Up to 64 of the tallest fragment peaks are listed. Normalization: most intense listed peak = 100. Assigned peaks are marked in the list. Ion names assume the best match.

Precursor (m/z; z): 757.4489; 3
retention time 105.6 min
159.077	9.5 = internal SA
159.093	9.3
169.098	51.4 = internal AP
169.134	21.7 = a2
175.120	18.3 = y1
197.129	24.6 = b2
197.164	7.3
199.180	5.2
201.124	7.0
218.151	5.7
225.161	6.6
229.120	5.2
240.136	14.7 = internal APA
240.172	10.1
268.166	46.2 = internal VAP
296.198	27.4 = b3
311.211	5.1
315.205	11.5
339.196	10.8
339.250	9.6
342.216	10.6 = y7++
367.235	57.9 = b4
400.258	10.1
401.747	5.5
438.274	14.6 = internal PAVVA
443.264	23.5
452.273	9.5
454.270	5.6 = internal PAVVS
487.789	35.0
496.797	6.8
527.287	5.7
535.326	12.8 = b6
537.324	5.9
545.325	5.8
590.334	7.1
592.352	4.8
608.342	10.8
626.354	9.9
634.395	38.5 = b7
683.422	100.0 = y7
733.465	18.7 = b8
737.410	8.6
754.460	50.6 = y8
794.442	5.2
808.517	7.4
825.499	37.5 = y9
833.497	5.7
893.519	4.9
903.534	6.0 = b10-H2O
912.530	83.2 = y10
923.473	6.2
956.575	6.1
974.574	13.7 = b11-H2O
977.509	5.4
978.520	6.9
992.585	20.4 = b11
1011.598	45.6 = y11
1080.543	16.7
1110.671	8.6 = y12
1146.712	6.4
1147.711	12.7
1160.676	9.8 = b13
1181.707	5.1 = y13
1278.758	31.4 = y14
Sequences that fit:
- PVVAPAVVSTAPAVVSAAPAVVAAR [99%]
Modifications: none; Elemental formula: C103H176N28O29; Calculated monoisotopic mass: 2269.3158 Da; Mass error: +4.0 ppm; Taxon: Bombyx mori; Observed mass: 2269.325 Da

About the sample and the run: Species: Bombyx mori. Experimental condition: material: whole animal; time: pupa, day 3 post-pupation; stage: pupa. Proteins were proteolysed with trypsin. Spectra from Orbitrap Exploris 480, fragmentation method HCD.